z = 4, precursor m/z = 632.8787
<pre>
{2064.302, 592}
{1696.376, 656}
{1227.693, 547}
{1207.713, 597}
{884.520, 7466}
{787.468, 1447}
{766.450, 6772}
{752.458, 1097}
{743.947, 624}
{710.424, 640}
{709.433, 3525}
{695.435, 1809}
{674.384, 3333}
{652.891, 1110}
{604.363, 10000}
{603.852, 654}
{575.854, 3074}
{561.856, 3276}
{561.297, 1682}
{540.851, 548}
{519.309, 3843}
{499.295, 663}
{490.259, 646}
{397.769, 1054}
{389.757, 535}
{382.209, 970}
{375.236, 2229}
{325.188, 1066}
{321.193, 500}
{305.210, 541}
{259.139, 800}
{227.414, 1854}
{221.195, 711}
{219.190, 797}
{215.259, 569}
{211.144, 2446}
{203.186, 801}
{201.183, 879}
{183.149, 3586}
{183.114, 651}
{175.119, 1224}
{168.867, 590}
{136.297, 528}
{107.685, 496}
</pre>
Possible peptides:
#1 [iTRAQ8plex]-K[iTRAQ8plex]E[Carbamidomethyl]GGLGPLNIPLLADVTR [moderate, 70%]
Fragment ions:
ion	m/z
y1	175.119
int. PL-CO	183.149
int. PL	211.144
y2-NH3	259.139
intact tag	305.210
int. PLN	325.188
y3	375.236
int. GPLN	382.209
y4	490.259
b4++	519.309
y5	561.297
b5++	575.854
y11-H2O++	603.852
b6++	604.363
b7++	652.891
y6	674.384
b8++	709.433
b9++	766.450
y7	787.468
y8	884.520
b6	1207.713

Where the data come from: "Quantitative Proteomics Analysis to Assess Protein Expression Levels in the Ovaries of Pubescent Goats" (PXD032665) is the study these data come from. Taxon: Capra hircus. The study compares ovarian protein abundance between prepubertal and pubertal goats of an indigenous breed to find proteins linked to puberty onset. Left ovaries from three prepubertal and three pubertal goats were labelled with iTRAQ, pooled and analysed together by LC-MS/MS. Conditions of this sample: strain: Anhui white goat; material: ovary; itraq mix: prepubertal and pubertal ovaries. Cleavage enzyme: trypsin. Instrument used: Q Exactive HF.